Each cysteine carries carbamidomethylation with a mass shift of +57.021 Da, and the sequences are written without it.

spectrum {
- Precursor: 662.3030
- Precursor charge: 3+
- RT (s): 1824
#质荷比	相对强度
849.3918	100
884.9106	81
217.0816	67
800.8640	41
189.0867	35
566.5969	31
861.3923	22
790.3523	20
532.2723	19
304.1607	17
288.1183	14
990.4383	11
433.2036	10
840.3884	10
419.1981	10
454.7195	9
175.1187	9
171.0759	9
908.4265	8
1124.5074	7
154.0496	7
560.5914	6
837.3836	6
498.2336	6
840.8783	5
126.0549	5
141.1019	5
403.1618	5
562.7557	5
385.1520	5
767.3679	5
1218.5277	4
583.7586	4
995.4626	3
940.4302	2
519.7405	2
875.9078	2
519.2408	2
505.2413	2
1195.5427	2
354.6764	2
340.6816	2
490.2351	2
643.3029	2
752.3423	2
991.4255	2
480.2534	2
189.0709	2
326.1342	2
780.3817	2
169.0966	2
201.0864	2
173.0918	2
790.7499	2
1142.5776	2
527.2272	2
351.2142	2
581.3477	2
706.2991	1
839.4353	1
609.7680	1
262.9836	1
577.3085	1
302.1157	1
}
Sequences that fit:
  SEAPPREPMEAEEVEER (99%)
Mods: none
Formula: C81H129N23O33S
Taxon: Homo sapiens
Stretches of unproven order: S1-E2, R6-E7, P8-M9
Peak labels:
y14++	849.39
y15++	884.91
b2	217.08
y13++	800.86
a2	189.09
y14+++	566.60
y7	861.39
y6	790.35
y4	532.27
y2	304.16
b3	288.12
y8	990.44
y3	433.20
y14-H2O++	840.39
y1	175.12
b10	1124.51
b9++	498.23
y14-NH3++	840.88
internal-AP-CO	141.10
b10++	562.76
b7	767.37
y10	1218.53
b9	995.46
y16-H2O++	940.43
y15-H2O++	875.91
b11	1195.54
y5-H2O	643.30
y12++	752.34
internal-PPRE	480.25
internal-AP	169.10
internal-EA	201.09
internal-EA-CO	173.09
internal-PPR	351.21
y10++	609.77
internal-PPREP	577.31

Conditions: Sampled organism(s): Homo sapiens. Fragmentation was carried out by HCD.